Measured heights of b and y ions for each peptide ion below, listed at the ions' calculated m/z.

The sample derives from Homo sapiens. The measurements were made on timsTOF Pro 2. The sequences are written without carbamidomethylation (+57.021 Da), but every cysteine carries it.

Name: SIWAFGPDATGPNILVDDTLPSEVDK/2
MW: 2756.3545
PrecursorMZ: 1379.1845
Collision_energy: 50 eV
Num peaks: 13
387.20 39 b3
458.24 9 b4
577.28 100 y5
605.31 9 b5
662.33 21 b6
674.34 83 y6
787.42 9 y7
1046.49 25 b10
1118.52 30 y10
1217.59 9 y11
1314.61 9 b13
1330.67 59 y12
1427.70 9 b14

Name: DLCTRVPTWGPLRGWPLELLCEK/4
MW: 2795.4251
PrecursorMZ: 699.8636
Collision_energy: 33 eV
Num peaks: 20
229.12 62 b2
276.16 17 y2
389.15 47 b3
436.19 48 y3
501.27 37 y8^2
549.27 77 y4
593.79 95 b10^2
594.31 53 y9^2
646.30 65 b5
662.35 87 y5
745.37 100 b6
791.40 20 y6
805.94 75 y13^2
834.45 73 y14^2
898.46 50 b15^2
927.49 53 y15^2
943.47 50 b8
1001.53 22 y8
1068.05 18 b18^2
1076.07 40 y18^2

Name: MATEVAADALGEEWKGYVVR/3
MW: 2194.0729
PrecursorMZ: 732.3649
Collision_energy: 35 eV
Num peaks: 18
304.13 51 b3
373.26 80 y3
433.18 34 b4
454.26 39 y7^2
518.78 63 y8^2
593.34 15 y5
603.28 35 b6
668.36 15 y11^2
796.91 38 y14^2
832.43 99 y15^2
860.38 38 b9
881.96 59 y16^2
907.51 100 y7
946.48 82 y17^2
997.00 86 y18^2
1032.52 76 y19^2
1165.60 41 y9
1406.74 59 y12

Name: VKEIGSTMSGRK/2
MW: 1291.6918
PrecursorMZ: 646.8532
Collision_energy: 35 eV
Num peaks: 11
228.17 97 b2
357.21 78 b3
360.24 42 y3
470.30 92 b4
527.32 59 b5
578.31 78 y5
679.36 36 y6
766.39 19 y7
823.41 71 y8
936.49 100 y9
1065.54 69 y10

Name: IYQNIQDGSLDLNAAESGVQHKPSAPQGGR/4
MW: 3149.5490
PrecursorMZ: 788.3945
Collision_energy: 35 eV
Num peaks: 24
405.21 48 b3
449.25 57 y9^2
514.27 37 y5
517.78 21 y10^2
519.26 10 b4
631.34 47 y12^2
632.34 24 b5
659.85 59 y13^2
672.34 47 y7
703.37 51 y14^2
760.40 24 b6
767.89 29 y15^2
769.40 14 y8
803.41 100 y16^2
838.93 25 y17^2
875.43 33 b7
895.95 59 y18^2
932.45 12 b8
1010.00 22 y20^2
1019.48 30 b9
1066.55 31 y21^2
1196.09 12 y24^2
1247.59 11 b11
1373.68 22 y27^2

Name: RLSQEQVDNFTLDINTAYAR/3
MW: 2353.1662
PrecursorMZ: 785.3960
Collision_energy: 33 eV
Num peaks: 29
246.16 10 y2
270.19 22 b2
357.22 35 b3
404.72 47 y7^2
409.22 59 y3
480.26 52 y4
485.28 47 b4
518.77 22 y9^2
535.76 18 b9^2
569.30 30 y10^2
581.30 8 y5
609.30 50 b10^2
614.33 60 b5
659.82 65 b11^2
695.35 100 y6
742.38 17 b6
773.88 18 b13^2
808.43 22 y7
841.45 36 b7
923.46 58 y8
956.48 43 b8
1036.54 18 y9
1070.52 23 b9
1137.59 40 y10
1217.59 8 b10
1284.66 18 y11
1318.64 9 b11
1398.70 18 y12
1546.75 20 b13

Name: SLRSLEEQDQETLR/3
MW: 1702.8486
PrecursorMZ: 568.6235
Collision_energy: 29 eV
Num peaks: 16
288.20 24 y2
357.22 25 b3
389.25 58 y3
408.22 27 b7^2
444.26 10 b4
472.25 61 b8^2
518.29 41 y4
557.34 79 b5
646.35 10 y5
686.38 100 b6
761.38 27 y6
815.43 36 b7
889.44 52 y7
943.48 11 b8
1018.48 11 y8
1058.51 21 b9

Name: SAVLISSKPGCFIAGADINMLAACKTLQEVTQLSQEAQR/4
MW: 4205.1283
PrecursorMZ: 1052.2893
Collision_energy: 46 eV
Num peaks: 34
258.14 39 b3
303.18 34 y2
371.23 100 b4
374.21 88 y3
484.31 100 b5
503.26 40 y4
530.77 44 y9^2
571.34 45 b6
624.33 55 b12^2
658.38 13 b7
680.87 70 b13^2
716.39 13 b14^2
718.35 70 y6
780.42 86 b16^2
786.47 60 b8
831.43 16 y7
959.49 27 y8
959.99 68 y16^2
995.50 34 y17^2
1017.01 14 b20^2
1060.54 47 y9
1087.57 40 y19^2
1109.07 87 b22^2
1144.59 75 b23^2
1210.11 17 y21^2
1339.18 13 b26^2
1359.68 16 y24^2
1360.73 16 b13
1388.19 75 y25^2
1416.71 70 y12
1423.71 16 y26^2
1431.77 14 b14
1559.83 30 b16
1630.84 16 y14

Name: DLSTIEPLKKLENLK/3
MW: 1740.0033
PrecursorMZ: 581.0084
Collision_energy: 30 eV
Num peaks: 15
316.15 62 b3
374.24 66 y3
503.28 90 y4
541.85 63 y9^2
606.37 15 y10^2
616.37 27 y5
662.91 100 y11^2
713.44 33 y12^2
744.46 36 y6
756.95 78 y13^2
1082.69 15 y9
1125.65 15 b10
1211.74 41 y10
1324.82 14 y11
1367.78 33 b12

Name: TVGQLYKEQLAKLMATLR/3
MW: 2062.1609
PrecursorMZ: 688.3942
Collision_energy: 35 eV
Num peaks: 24
288.20 19 y2
386.20 20 b4
389.25 34 y3
395.73 16 b7^2
460.29 33 y4
499.29 34 b5
524.28 61 b9^2
572.85 31 y10^2
591.33 53 y5
637.37 93 y11^2
701.42 74 y12^2
704.41 76 y6
736.93 34 b13^2
782.95 93 y13^2
832.51 94 y7
839.49 100 y14^2
903.52 14 y15^2
903.54 54 y8
932.03 17 y16^2
1016.63 39 y9
1144.69 33 y10
1160.63 14 b10
1231.67 21 b11
1273.73 39 y11